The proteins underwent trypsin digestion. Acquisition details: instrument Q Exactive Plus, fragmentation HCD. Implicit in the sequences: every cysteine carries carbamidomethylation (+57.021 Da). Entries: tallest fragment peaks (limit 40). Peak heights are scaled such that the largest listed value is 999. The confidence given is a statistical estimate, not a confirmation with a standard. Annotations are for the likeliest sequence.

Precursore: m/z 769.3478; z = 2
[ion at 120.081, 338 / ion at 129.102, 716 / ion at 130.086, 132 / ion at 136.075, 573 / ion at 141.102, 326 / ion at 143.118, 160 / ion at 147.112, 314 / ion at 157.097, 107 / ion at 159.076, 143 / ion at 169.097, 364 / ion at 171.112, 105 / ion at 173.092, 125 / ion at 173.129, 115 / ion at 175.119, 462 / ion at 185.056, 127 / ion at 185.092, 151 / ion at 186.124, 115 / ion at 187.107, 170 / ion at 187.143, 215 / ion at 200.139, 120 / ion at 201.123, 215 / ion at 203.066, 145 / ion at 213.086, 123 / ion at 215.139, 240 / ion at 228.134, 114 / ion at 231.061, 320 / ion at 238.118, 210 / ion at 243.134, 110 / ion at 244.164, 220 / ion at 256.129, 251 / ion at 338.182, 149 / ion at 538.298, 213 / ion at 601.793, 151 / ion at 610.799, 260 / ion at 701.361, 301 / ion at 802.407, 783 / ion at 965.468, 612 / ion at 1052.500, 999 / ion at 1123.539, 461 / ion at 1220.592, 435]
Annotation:
* 175.12 = y1 +R
* 338.18 = y2 +Y
* 538.30 = y4 +TV
* 701.36 = y5 +Y
* 802.41 = y6 +T
* 965.47 = y7 +Y
* 1052.50 = y8 +S
* 1123.54 = y9 +A
* 1220.59 = y10 +P
* 610.80 = y10^2
* 231.06 = b2 +DD
* 601.79 = y10-18^2
* 203.07 = a2
* 141.10 = int PA-28
* 157.10 = int SP-28
* 159.08 = int AS
* 169.10 = int PA
* 173.13 = int TV-28
* 185.09 = int SP
* 201.12 = int TV
* 238.12 = int SPA-18
* 256.13 = int SPA
* 136.08 = imm(Y)
Possible identities:
  DDSPASYTYTVYR, probability 99%
Modified residues: none; Explained intensity: 69%; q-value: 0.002; Order not shown by the fragments: T10-V11